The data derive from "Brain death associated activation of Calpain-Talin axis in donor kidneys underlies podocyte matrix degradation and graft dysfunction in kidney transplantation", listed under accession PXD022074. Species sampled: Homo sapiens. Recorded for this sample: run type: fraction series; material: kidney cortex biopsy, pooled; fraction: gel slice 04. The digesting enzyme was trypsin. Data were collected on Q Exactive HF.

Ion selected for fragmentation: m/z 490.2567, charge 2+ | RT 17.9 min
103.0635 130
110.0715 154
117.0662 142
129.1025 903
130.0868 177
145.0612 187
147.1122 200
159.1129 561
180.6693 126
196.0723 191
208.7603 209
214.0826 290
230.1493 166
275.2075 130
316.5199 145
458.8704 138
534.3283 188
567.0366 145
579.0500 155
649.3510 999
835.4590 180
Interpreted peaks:
  147.1122 y1
  275.2075 y2
  534.3283 y5
  649.3510 y6
  835.4590 y8
  145.0612 b2
  129.1025 y1-H2O
  130.0868 y1-NH3
  214.0826 b3-H2O
  117.0662 a2
  230.1493 int TK
Candidate peptides:
  GSSVDSATKK (very strong)
Molecular formula: C39H70N12O17 | Calculated mass: 978.4982 Da | Mass error: +0.7 ppm | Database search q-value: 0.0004 | Source protein: Ankyrin-2 (ANK2, Q01484) | Protein positions: 87-96 | Species: Homo sapiens | Observed mass: 978.499 Da | Order taken from the database: G1-S2, S3-V4, S6-T8